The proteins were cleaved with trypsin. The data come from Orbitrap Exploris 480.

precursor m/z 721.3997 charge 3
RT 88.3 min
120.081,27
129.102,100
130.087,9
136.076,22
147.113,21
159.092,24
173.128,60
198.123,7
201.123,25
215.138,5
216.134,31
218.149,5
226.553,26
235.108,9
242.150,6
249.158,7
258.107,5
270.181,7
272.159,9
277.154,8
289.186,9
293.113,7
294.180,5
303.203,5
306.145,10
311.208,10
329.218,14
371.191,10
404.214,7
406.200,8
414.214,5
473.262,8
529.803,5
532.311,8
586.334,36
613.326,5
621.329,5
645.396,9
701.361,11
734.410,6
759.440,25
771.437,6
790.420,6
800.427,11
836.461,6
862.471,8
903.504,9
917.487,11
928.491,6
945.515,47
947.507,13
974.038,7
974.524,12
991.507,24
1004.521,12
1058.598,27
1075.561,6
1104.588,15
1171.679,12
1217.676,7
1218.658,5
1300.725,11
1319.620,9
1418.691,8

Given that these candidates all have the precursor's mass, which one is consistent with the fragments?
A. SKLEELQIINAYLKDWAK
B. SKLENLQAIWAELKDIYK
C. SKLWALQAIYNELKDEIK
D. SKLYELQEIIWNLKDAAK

D

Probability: 0.99
Matched peaks:
mz,ion
129.10,y1-H2O
945.52,y8
216.13,b2
1058.60,y9
759.44,y7
201.12,y2-NH3
159.09,immonium W
991.51,b8
136.08,immonium Y
147.11,y1
1104.59,b9
329.22,b3
1171.68,y10
917.49,y15++
1300.73,y11
371.19,ELQ internal
311.21,b3-H2O
130.09,y1-NH3
289.19,y3
645.40,y6
272.16,y3-NH3
277.15,LY internal
862.47,b7
532.31,y5
406.20,LYE internal
473.26,y8++
293.11,YE internal
198.12,b2-H2O
974.04,y16++
404.21,y4
1217.68,b10
249.16,LY-CO internal
771.44,y13++
928.49,y8-NH3
734.41,b6
242.15,LQ internal
529.80,y9++
621.33,b5
414.21,IWN internal
218.15,y2
258.11,QE internal
Likely interfering peptide: SIAYAIKVDEAGFVDPWGVK/3 at m/z 722.38, with y3 303.20, y5 586.33, y6 701.36, y7 800.43, y9 1004.52, y10 1075.56, y12 1319.62, y13 1418.69